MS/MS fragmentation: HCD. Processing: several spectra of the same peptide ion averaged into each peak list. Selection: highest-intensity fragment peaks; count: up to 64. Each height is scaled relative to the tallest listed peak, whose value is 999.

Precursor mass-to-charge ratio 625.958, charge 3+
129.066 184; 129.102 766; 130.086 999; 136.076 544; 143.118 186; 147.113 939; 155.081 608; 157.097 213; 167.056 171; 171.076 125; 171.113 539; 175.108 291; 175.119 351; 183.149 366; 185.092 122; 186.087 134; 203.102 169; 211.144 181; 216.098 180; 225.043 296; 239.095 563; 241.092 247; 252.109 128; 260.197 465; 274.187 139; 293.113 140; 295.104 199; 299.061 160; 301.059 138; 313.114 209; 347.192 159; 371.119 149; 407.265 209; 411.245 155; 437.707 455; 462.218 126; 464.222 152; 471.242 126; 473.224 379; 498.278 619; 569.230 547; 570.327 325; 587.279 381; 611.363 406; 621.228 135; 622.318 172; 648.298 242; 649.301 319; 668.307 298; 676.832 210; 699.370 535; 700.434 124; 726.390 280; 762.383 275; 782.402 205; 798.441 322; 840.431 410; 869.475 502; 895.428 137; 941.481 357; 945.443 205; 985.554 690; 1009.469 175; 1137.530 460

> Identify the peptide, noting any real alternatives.
GASPLS[Phospho]AGDVTNDLSHVR - 90%; else GAS[Phospho]PLSAGDVTNDLSHVR - 5%

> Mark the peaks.
129.066,b2
175.119,y1
216.098,b3
274.187,y2
411.245,y3
471.242,y8++
498.278,y4
611.363,y5
676.832,y13-H3PO4++
726.390,y6
840.431,y7
941.481,y8